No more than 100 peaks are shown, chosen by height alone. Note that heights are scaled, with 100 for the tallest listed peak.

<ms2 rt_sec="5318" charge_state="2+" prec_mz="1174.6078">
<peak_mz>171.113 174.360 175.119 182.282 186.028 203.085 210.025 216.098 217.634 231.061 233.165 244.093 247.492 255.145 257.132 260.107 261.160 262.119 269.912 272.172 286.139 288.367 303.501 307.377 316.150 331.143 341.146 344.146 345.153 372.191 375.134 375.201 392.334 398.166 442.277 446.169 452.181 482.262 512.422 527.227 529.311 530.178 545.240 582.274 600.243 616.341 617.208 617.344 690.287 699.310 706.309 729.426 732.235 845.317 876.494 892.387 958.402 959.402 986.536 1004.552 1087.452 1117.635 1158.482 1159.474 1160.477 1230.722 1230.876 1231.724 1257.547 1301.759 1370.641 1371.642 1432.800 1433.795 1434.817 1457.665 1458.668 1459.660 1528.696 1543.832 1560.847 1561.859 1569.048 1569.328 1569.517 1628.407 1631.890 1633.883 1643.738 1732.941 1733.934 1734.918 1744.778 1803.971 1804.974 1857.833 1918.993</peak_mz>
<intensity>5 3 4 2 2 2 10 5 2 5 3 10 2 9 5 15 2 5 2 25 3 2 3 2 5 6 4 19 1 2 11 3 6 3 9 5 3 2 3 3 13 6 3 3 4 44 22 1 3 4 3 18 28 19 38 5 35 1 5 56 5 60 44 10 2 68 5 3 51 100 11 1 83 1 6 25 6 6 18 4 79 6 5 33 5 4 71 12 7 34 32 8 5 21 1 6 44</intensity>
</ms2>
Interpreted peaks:
175.119: y(1) +R
272.172: y(2) +P
442.277: y(4) +GL
529.311: y(5) +S
616.341: y(6) +S
729.426: y(7) +I
876.494: y(8) +F
1004.552: y(9) +Q
1117.635: y(10) +L
1230.722: y(11) +L
1301.759: y(12) +A
1432.800: y(13) +M
1560.847: y(14) +Q
1631.890: y(15) +A
1732.941: y(16) +T
1803.971: y(17) +A
1918.993: y(18) +D
171.113: b(2) +VA
545.240: b(5) +MQD
255.145: y(2)-NH3
986.536: y(9)-H2O
1543.832: y(14)-NH3
527.227: b(5)-H2O
699.310: b(7)-H2O
203.085: AM internal
216.098: QD-CO internal
233.165: FI-CO internal
244.093: QD internal
260.107: MQ internal
261.160: FI internal
331.143: AMQ internal
372.191: ATAQ internal
375.134: MQD internal
446.169: AMQD internal
617.344: y(6) isotope
1231.724: y(11) isotope
1433.795: y(13) isotope
1561.859: y(14) isotope
1733.934: y(16) isotope
1804.974: y(17) isotope
Peptide matches:
1. VAMQDATAQMALLQFISSGLPR 0.99
Modified residues: none | Molecular formula: C102H170N28O31S2 | Calculated mass: 2347.2028 Da | Precursor error: -0.8 ppm | Bond coverage: 18 of 21 | From protein: Aconitate hydratase, mitochondrial (A0A3Q0KGR3) | Protein's organism: Schistosoma mansoni | Observed mass: 2347.201 Da

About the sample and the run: The sample comes from Schistosoma mansoni. Recorded for this sample: material: esophageal fragment; time: adult, 45 days after mouse infection. The digestion used trypsin.